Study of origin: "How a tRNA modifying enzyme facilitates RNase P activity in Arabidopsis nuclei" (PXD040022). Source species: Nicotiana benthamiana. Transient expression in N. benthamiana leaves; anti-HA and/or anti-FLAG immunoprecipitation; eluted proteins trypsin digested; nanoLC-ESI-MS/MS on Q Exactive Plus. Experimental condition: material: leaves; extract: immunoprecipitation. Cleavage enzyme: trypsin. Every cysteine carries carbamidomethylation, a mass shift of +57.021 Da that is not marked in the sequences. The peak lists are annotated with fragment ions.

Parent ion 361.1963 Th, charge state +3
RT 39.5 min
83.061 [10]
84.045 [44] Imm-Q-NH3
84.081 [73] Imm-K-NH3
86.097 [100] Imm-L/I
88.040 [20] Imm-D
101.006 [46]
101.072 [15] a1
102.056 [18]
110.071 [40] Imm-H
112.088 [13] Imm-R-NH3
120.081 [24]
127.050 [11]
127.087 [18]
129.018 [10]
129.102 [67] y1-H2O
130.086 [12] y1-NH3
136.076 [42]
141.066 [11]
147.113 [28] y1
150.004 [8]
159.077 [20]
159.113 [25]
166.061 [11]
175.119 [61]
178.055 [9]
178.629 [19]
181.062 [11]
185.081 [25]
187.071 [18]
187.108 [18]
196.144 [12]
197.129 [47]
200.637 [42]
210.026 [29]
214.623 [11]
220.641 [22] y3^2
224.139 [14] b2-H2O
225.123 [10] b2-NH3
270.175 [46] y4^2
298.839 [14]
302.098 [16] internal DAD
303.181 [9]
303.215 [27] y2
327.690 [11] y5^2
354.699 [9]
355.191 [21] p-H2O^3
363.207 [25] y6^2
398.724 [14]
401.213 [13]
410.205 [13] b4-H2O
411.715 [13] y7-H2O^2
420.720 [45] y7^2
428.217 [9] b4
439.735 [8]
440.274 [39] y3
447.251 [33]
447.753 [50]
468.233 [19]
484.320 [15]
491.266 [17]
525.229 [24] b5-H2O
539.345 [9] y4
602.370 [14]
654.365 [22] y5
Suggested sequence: QLDADVHRK
Certainty: confident
PTMs: none
Calculated mass: 1080.5676 Da
Precursor error: -0.5 ppm
Intensity explained: 50%
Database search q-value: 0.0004
Precursor neutral mass: 1080.567 Da